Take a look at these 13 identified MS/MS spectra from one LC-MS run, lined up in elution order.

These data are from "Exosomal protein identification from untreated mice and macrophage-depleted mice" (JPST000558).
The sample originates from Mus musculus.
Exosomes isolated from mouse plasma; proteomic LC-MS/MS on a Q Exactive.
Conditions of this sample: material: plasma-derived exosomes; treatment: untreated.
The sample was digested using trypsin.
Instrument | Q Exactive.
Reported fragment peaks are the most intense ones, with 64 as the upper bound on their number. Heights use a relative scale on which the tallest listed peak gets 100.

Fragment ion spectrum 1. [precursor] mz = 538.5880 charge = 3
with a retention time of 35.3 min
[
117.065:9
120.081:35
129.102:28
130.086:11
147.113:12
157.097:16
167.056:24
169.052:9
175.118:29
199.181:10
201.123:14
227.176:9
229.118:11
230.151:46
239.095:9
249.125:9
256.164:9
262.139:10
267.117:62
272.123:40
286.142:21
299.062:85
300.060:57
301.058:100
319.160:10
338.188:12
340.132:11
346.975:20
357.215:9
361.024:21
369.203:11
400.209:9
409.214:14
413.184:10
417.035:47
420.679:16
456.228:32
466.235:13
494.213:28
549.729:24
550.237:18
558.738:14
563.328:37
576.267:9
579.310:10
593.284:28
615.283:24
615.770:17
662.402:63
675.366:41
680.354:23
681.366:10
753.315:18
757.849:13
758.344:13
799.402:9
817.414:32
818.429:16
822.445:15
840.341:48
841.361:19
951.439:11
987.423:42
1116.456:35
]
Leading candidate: VGDLLEFSC[Carbamidomethyl]HSGHR - 99%
Intensity explained: 33%
Cleavages seen: 12 of 13
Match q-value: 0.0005
Species: Mus musculus
Explained peaks: 175.118 = y1 +R | 369.203 = y3 +GH | 456.228 = y4 +S | 593.284 = y5 +H | 753.315 = y6 +C[Carbamidomethyl] | 840.341 = y7 +S | 420.679 = y7^2 | 987.423 = y8 +F | 494.213 = y8^2 | 1116.456 = y9 +E | 558.738 = y9^2 | 615.283 = y10^2 +L | 757.849 = y13^2 +GDL | 157.097 = b2 +VG | 272.123 = b3 +D | 576.267 = y5-17 | 549.729 = y9-18^2 | 129.102 = a2 | 120.081 = F immonium | 758.344 = y13^2 13C

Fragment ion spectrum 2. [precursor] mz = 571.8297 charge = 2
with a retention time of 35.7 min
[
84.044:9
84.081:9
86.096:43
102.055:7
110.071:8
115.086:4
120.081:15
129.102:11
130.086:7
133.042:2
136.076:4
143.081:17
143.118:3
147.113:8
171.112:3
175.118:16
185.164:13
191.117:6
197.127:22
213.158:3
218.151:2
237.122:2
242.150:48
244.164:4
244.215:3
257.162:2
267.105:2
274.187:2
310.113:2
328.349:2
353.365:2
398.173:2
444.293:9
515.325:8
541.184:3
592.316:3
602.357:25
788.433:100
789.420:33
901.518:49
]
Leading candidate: AAVLGESAGLVR - 99%
Intensity explained: 70%
Cleavages seen: 8 of 11
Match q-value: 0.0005
Species: Mus musculus
Explained peaks: 175.118 = y1 +R | 274.187 = y2 +V | 444.293 = y4 +GL | 515.325 = y5 +A | 602.357 = y6 +S | 788.433 = y8 +GE | 901.518 = y9 +L | 143.081 = b2 +AA | 242.150 = b3 +V | 257.162 = y2-17 | 115.086 = a2 | 143.118 = int AV-28 | 171.112 = int AV | 185.164 = int VL-28 | 213.158 = int VL | 84.044 = E-18 immonium | 86.096 = L/I immonium | 102.055 = E immonium

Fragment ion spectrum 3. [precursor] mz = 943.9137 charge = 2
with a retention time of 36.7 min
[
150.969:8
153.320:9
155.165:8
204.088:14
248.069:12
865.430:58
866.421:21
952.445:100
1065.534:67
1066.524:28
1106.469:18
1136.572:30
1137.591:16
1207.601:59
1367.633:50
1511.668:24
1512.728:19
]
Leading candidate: SC[Carbamidomethyl]QGSC[Carbamidomethyl]AALSGLTGC[Carbamidomethyl]TTR - 90%
Intensity explained: 74%
Cleavages seen: 8 of 17
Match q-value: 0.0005
Species: Mus musculus
Explained peaks: 865.430 = y8 | 952.445 = y9 +S | 1065.534 = y10 +L | 1136.572 = y11 +A | 1207.601 = y12 +A | 1367.633 = y13 +C[Carbamidomethyl] | 1511.668 = y15 +GS | 248.069 = b2 +SC[Carbamidomethyl]

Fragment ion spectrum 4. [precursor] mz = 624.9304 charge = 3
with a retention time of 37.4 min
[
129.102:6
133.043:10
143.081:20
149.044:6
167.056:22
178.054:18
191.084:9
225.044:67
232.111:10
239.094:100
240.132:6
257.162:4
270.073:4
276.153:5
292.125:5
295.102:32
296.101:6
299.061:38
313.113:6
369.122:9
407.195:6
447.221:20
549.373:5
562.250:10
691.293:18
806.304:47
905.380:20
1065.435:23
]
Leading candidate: LC[Carbamidomethyl]SGFSGVC[Carbamidomethyl]VDEDGNEK - 90%
Intensity explained: 30%
Cleavages seen: 7 of 16
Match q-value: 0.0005
Species: Mus musculus
Explained peaks: 276.153 = y2 +EK | 447.221 = y4 +GN | 562.250 = y5 +D | 691.293 = y6 +E | 806.304 = y7 +D | 905.380 = y8 +V | 1065.435 = y9 +C[Carbamidomethyl] | 129.102 = y1-18 | 133.043 = C(cam) immonium

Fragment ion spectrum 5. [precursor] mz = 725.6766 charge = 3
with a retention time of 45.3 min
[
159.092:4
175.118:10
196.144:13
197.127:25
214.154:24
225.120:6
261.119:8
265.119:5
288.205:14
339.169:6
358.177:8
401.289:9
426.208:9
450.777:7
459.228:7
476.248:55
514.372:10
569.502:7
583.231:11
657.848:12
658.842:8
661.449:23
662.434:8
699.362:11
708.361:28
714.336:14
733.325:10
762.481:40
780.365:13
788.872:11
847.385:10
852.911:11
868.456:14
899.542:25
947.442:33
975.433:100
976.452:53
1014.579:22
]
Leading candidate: QIDNEC[Carbamidomethyl]TGNEDHTFLILR - 99%
Intensity explained: 39%
Cleavages seen: 11 of 17
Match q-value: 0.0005
Species: Mus musculus
Explained peaks: 175.118 = y1 +R | 288.205 = y2 +L | 401.289 = y3 +I | 514.372 = y4 +L | 661.449 = y5 +F | 762.481 = y6 +T | 899.542 = y7 +H | 1014.579 = y8 +D | 657.848 = y11^2 +GNE | 708.361 = y12^2 +T | 852.911 = y14^2 +EC[Carbamidomethyl] | 699.362 = y12-18^2 | 225.120 = b2-17 | 339.169 = b3-18 | 583.231 = b5-17 | 214.154 = a2

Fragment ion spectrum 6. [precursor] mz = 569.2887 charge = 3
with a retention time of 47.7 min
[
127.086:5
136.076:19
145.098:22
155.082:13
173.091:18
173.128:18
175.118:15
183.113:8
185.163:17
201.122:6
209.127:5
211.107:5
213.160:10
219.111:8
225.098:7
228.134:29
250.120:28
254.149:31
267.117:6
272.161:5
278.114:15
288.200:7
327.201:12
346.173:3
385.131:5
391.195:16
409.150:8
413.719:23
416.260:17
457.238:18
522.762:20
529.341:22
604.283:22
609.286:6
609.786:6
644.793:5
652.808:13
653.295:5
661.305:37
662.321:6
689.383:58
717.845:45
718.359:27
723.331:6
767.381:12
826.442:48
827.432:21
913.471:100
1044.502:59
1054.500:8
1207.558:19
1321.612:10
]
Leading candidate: ATVLNYMSHC[Carbamidomethyl]IQIR - 99%
Intensity explained: 87%
Cleavages seen: 12 of 13
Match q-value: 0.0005
Species: Mus musculus
Explained peaks: 175.118 = y1 +R | 288.200 = y2 +I | 416.260 = y3 +Q | 529.341 = y4 +I | 689.383 = y5 +C[Carbamidomethyl] | 826.442 = y6 +H | 413.719 = y6^2 | 913.471 = y7 +S | 457.238 = y7^2 | 1044.502 = y8 +M | 522.762 = y8^2 | 1207.558 = y9 +Y | 604.283 = y9^2 | 1321.612 = y10 +N | 661.305 = y10^2 | 717.845 = y11^2 +L | 767.381 = y12^2 +V | 173.091 = b2 +AT | 272.161 = b3 +V | 652.808 = y10-17^2 | 155.082 = b2-18 | 254.149 = b3-18 | 145.098 = a2 | 173.128 = int TV-28 | 183.113 = int TV-18 | 185.163 = int VL-28 | 201.122 = int TV | 213.160 = int VL | 225.098 = int SH | 228.134 = int LN | 250.120 = int NY-28 | 278.114 = int NY | 327.201 = int VLN | 391.195 = int LNY | 409.150 = int NYM | 136.076 = Y immonium

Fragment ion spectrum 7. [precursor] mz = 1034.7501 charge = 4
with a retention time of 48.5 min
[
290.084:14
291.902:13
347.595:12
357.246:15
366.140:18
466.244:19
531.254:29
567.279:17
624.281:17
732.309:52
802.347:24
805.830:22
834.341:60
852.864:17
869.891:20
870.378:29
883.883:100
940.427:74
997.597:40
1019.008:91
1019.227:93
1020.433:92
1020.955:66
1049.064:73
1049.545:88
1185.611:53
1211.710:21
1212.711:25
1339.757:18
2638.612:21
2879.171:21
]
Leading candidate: RPPDAGGC[Carbamidomethyl]LHADTDM[Oxidation]GVLC[Carbamidomethyl]PTGC[Carbamidomethyl]TLQQTLLNQERPIK - 90%
Intensity explained: 57%
Cleavages seen: 13 of 36
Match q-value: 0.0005
Species: Mus musculus
Explained peaks: 357.246 = y3 +PIK | 997.597 = y8 | 1211.710 = y10 +TL | 1339.757 = y11 +Q | 1049.064 = y18^2 | 1185.611 = y20^2 +LC[Carbamidomethyl] | 466.244 = b4 | 531.254 = b10^2 | 624.281 = b12^2 +AD | 732.309 = b14^2 +TD | 805.830 = b15^2 +M[Oxidation] | 834.341 = b16^2 +G | 883.883 = b17^2 +V | 940.427 = b18^2 +L | 1020.433 = b19^2 +C[Carbamidomethyl] | 1212.711 = y10 13C

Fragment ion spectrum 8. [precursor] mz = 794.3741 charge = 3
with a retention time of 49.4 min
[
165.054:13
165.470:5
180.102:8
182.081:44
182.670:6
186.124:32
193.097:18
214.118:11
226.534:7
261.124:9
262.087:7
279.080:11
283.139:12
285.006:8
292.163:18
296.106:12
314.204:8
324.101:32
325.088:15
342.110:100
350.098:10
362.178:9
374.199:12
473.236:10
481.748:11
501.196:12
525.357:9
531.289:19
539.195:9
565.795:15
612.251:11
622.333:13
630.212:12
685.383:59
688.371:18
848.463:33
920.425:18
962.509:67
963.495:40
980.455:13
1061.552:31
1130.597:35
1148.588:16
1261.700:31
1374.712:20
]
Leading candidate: STGKPTLYNVSLIM[Oxidation]SDTGGTC[Carbamidomethyl]Y - 90%
Intensity explained: 67%
Cleavages seen: 9 of 21
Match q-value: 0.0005
Species: Mus musculus
Explained peaks: 182.081 = y1 +Y | 342.110 = y2 +C[Carbamidomethyl] | 374.199 = b4 | 685.383 = b7 +PTL | 848.463 = b8 +Y | 962.509 = b9 +N | 481.748 = b9^2 | 1061.552 = b10 +V | 531.289 = b10^2 | 1148.588 = b11 +S | 1261.700 = b12 +L | 324.101 = y2-18 | 539.195 = y5-18 | 473.236 = b9-17^2 | 1130.597 = b11-18 | 565.795 = b11-18^2 | 622.333 = b12-18^2 | 186.124 = int GK | 214.118 = int NV | 261.124 = int IM[Oxidation] | 314.204 = int SLI | 350.098 = int M[Oxidation]SD

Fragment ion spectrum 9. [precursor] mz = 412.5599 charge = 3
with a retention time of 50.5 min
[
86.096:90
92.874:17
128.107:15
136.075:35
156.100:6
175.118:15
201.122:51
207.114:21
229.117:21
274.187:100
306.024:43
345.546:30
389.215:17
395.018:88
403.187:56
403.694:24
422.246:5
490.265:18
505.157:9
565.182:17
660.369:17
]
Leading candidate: DIAYLGITDVR - 99%
Intensity explained: 52%
Cleavages seen: 6 of 10
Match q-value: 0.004
Species: Mus musculus
Explained peaks: 175.118 = y1 +R | 274.187 = y2 +V | 389.215 = y3 +D | 490.265 = y4 +T | 660.369 = y6 +GI | 229.117 = b2 +DI | 201.122 = a2 | 86.096 = L/I immonium | 136.075 = Y immonium

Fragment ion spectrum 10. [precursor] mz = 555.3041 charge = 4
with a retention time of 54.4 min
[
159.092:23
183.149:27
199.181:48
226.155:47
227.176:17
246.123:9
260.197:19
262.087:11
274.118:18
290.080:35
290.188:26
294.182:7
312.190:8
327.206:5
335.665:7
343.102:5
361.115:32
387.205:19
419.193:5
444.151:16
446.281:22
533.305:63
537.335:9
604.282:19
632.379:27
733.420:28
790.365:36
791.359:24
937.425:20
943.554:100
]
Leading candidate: LIC[Carbamidomethyl]EATNFTPKPITVSWLK - 90%
Intensity explained: 74%
Cleavages seen: 8 of 18
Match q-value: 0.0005
Species: Mus musculus
Explained peaks: 260.197 = y2 +LK | 446.281 = y3 +W | 533.305 = y4 +S | 632.379 = y5 +V | 733.420 = y6 +T | 943.554 = y8 +PI | 227.176 = b2 +LI | 387.205 = b3 +C[Carbamidomethyl] | 199.181 = a2 | 226.155 = int PK | 246.123 = int SW-28 | 262.087 = int C[Carbamidomethyl]E-28 | 274.118 = int SW | 290.080 = int C[Carbamidomethyl]E | 294.182 = int PIT-18 | 312.190 = int PIT | 361.115 = int C[Carbamidomethyl]EA | 537.335 = int PKPIT | 159.092 = W immonium

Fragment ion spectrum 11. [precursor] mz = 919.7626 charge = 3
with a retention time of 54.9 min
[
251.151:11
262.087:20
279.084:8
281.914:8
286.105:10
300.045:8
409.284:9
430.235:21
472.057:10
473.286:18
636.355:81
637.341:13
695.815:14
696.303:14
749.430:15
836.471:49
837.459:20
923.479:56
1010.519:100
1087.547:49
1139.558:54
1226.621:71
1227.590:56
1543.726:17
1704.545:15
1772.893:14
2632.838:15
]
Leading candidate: TC[Carbamidomethyl]SASDIHIDNGFLSESSSIYALNR - 90%
Intensity explained: 61%
Cleavages seen: 9 of 24
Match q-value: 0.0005
Species: Mus musculus
Explained peaks: 473.286 = y4 | 636.355 = y5 +Y | 749.430 = y6 +I | 836.471 = y7 +S | 923.479 = y8 +S | 1010.519 = y9 +S | 1139.558 = y10 +E | 1226.621 = y11 +S | 262.087 = b2 +TC[Carbamidomethyl] | 251.151 = int IH

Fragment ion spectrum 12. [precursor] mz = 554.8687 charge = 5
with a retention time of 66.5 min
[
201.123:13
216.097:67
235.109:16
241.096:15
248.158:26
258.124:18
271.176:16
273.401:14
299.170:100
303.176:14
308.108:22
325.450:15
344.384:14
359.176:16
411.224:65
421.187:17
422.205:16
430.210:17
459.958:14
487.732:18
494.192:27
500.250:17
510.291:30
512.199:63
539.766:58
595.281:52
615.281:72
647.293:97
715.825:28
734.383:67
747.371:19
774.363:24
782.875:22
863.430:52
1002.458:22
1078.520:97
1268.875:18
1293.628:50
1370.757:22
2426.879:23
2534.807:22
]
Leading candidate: NALFC[Carbamidomethyl]LETAWASISQSQESHVYTK - 90%
Intensity explained: 63%
Cleavages seen: 10 of 23
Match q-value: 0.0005
Species: Mus musculus
Explained peaks: 248.158 = y2 +TK | 411.224 = y3 +Y | 510.291 = y4 +V | 734.383 = y6 +SH | 863.430 = y7 +E | 1078.520 = y9 +SQ | 539.766 = y9^2 | 1293.628 = y11 +SQ | 747.371 = y13^2 +SI | 782.875 = y14^2 +A | 299.170 = b3 +NAL | 359.176 = y6-17^2 | 487.732 = y8-17^2 | 595.281 = y10-17^2 | 774.363 = y14-17^2 | 1002.458 = b9-18 | 271.176 = a3 | 201.123 = int SI | 216.097 = int SQ | 258.124 = int AW | 308.108 = int FC[Carbamidomethyl] | 430.210 = int TAWA

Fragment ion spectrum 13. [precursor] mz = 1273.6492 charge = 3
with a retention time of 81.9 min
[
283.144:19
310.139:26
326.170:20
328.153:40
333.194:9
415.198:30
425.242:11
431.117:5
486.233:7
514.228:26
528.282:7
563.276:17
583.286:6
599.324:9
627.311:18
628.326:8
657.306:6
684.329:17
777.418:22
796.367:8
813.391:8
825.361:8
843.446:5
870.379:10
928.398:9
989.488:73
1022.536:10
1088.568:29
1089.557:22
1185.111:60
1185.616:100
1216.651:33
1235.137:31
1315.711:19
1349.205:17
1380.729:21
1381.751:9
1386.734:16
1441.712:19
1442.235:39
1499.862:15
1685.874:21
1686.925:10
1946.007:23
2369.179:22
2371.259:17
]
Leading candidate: YFPETWIWDLVPLDVSGDGELAVKVPDTITEWK - 90%
Intensity explained: 57%
Cleavages seen: 11 of 32
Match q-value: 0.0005
Species: Mus musculus
Explained peaks: 333.194 = y2 +WK | 563.276 = y4 +TE | 777.418 = y6 +TI | 989.488 = y8 +PD | 1088.568 = y9 +V | 1216.651 = y10 +K | 1315.711 = y11 +V | 1499.862 = y13 +LA | 843.446 = y15^2 +GE | 1022.536 = y19^2 | 2369.179 = y22 +PLD | 1185.111 = y22^2 | 283.144 = a2 | 326.170 = int PLD | 415.198 = int IWD | 514.228 = int PETW | 528.282 = int IWDL | 627.311 = int PETWI | 657.306 = int PDTITE | 813.391 = int PETWIW | 1185.616 = y22^2 13C